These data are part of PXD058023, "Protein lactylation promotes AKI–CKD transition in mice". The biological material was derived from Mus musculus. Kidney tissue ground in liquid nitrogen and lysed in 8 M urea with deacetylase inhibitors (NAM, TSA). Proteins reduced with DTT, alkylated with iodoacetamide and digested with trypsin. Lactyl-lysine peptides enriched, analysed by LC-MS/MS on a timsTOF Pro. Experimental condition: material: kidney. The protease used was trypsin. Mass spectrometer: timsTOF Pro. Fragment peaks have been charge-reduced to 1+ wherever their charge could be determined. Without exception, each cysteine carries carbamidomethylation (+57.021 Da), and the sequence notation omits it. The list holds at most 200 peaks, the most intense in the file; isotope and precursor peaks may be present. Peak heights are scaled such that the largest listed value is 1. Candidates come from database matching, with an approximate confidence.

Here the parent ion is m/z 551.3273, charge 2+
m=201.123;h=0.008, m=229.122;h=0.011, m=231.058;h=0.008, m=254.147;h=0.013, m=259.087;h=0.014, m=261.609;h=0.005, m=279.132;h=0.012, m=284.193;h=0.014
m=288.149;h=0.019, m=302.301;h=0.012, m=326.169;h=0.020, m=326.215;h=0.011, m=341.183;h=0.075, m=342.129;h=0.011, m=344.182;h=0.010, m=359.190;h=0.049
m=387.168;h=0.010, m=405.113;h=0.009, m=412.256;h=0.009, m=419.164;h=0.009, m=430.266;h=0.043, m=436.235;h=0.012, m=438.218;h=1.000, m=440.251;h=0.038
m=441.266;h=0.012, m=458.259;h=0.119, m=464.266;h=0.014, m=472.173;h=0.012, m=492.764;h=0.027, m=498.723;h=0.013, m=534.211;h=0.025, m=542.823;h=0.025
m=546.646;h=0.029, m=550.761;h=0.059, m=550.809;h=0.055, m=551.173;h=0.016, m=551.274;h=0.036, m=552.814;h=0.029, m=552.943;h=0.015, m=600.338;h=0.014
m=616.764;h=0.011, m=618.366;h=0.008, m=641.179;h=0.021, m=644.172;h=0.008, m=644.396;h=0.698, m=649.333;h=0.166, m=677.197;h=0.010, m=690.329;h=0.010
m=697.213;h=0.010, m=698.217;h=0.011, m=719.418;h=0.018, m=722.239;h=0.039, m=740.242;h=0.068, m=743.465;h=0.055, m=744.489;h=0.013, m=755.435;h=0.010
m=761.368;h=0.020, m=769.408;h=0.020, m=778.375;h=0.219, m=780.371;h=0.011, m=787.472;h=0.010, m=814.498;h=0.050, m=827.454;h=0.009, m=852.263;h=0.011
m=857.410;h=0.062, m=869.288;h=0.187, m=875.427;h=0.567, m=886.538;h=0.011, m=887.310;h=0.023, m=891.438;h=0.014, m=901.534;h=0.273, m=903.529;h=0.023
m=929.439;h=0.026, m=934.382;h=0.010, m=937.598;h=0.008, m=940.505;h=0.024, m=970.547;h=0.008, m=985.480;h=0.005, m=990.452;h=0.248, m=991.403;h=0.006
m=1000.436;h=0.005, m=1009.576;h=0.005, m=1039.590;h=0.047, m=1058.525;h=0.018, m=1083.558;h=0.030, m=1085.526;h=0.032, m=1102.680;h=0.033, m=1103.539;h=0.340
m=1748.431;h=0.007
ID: SISAVPVSK(hib)K
Confidence in the match: 25%
Other possibilities: SISAVPVSKK(hib) (10%); another sequence or form (65%)
Positional isomers that this scan does not fully resolve.
Ions assigned for the first candidate:
| m/z | ion |
|---|---|
| 201.123 | b2 |
| 341.183 | b4-18 |
| 359.190 | b4 |
| 430.266 | y3-18 |
| 440.251 | b5-18 |
| 458.259 | b5 |
| 644.396 | y5 |
| 743.465 | y6 |
| 814.498 | y7 |
| 901.534 | y8 |